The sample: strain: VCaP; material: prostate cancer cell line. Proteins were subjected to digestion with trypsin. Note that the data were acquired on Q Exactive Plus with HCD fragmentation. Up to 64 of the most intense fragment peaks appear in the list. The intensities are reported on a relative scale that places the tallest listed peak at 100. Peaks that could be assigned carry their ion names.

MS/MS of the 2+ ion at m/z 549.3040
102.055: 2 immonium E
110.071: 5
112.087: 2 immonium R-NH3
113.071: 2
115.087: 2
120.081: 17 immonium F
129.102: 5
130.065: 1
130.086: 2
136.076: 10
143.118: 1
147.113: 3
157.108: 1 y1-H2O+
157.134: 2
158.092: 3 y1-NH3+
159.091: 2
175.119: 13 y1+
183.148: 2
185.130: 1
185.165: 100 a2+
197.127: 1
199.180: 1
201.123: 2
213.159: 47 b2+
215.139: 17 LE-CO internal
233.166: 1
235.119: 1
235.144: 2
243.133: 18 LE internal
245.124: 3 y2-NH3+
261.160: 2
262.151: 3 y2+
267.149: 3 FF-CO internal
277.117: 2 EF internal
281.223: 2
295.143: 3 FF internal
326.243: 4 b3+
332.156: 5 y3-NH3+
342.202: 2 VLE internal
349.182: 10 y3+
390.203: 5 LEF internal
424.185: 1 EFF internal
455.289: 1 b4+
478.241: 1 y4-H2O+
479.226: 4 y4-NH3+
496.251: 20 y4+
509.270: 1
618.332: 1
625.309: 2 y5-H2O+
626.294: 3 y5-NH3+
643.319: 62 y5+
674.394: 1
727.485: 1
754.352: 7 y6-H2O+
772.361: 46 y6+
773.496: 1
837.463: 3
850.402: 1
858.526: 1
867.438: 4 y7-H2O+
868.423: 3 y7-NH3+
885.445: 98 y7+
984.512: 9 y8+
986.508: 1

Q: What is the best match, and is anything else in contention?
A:
- LVLEFFSSR (very strong, 99%)

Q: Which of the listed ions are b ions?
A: b2, b3 and b4.

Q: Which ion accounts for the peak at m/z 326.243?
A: Identity of m/z 326.243: b3+ - the first 3 residues (LVL), charge 1+.

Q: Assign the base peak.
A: m/z 185.165 is assigned as a2+, that is, the first 2 residues (LV), charge 1+, minus CO.

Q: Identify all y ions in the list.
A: y1, y2, y3, y4, y5, y6, y7 and y8.